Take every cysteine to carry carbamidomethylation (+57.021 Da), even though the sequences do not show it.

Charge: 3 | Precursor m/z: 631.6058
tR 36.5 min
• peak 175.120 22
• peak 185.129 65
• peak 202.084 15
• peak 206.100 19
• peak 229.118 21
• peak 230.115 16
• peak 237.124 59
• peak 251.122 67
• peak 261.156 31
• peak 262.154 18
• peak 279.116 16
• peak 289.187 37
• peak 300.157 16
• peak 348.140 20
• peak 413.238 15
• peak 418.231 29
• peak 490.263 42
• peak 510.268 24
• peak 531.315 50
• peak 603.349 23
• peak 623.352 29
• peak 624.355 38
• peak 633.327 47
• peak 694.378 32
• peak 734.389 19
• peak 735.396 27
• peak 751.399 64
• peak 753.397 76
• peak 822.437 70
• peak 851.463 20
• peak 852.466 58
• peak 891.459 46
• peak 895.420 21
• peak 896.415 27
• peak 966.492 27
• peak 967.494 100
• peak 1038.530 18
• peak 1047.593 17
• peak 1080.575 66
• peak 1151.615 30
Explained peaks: 237.124 [a2], 261.156 [y2], 490.263 [y4], 603.349 [y5], 734.389 [y6]
Suggested sequence: TYSNECMLCMLTQNK, probable, 90%
Modifications: only the fixed ones; Elemental formula: C76H125N21O27S4; Monoisotopic mass: 1891.7937 Da; Mass error: +1.0 ppm; Matched intensity: 12%; Cleavages seen: 4 of 14; Residues whose order the peaks leave open: T1-C9, T12-Q13, N14-K15
Likely interfering peptide: LALDVEIATYR, 2+, precursor 632.35. Ions: 175.120 [y1], 185.129 [b2], 413.238 [b4], 510.268 [y4], 623.352 [y5], 851.463 [y7], 966.492 [y8]

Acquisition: Organism(s): Mustela nigripes. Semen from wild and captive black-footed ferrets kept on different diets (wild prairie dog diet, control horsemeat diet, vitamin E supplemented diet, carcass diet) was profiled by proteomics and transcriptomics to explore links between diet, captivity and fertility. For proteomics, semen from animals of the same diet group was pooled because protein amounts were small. Experimental condition: material: semen (pooled by diet group); method: C18 nanoLC 60 min, Orbitrap Exploris 480, data-dependent acquisition. The protease used was trypsin.